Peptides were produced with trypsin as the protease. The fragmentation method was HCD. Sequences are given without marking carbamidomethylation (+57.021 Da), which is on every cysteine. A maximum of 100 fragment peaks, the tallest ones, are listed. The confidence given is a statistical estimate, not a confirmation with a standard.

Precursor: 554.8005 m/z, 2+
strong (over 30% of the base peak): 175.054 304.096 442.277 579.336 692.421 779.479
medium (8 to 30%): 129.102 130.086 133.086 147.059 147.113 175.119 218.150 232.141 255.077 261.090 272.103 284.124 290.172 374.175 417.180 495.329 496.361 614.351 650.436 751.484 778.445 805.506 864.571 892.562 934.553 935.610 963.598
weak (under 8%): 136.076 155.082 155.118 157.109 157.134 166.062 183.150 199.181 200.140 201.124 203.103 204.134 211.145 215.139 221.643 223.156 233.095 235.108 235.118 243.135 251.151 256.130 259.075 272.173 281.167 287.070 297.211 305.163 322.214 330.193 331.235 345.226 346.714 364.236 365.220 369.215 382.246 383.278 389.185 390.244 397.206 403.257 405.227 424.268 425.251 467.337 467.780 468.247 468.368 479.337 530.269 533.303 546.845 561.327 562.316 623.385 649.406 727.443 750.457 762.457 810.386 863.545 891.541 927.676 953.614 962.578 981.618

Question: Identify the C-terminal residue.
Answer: R, arginine.

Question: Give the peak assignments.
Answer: {"147.059": "a1", "157.109": "y1-H2O", "175.054": "b1", "175.119": "y1", "183.150": "int. PL-CO", "211.145": "int. PL", "215.139": "int. EL-CO", "221.643": "y4++", "223.156": "int. LH-CO", "232.141": "y2", "235.118": "int. HP", "243.135": "int. EL", "251.151": "int. LH", "290.172": "y5++", "304.096": "b2", "345.226": "y3", "346.714": "y6++", "364.236": "int. LLH", "389.185": "a3", "403.257": "y7++", "405.227": "int. HPLG", "417.180": "b3", "424.268": "y4-H2O", "425.251": "y4-NH3", "442.277": "y4", "467.780": "y8++", "530.269": "b4", "562.316": "y5-NH3", "579.336": "y5", "692.421": "y6", "805.506": "y7", "934.553": "y8"}

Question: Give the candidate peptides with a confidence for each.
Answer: [Carbamyl]-MELLHPLGR
Est. probability: 0.99

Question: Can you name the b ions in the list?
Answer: b1, b2, b3 and b4.

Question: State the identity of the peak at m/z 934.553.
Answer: The identity of the m/z 934.553 peak is y8: the last 8 residues (ELLHPLGR), charge 1+.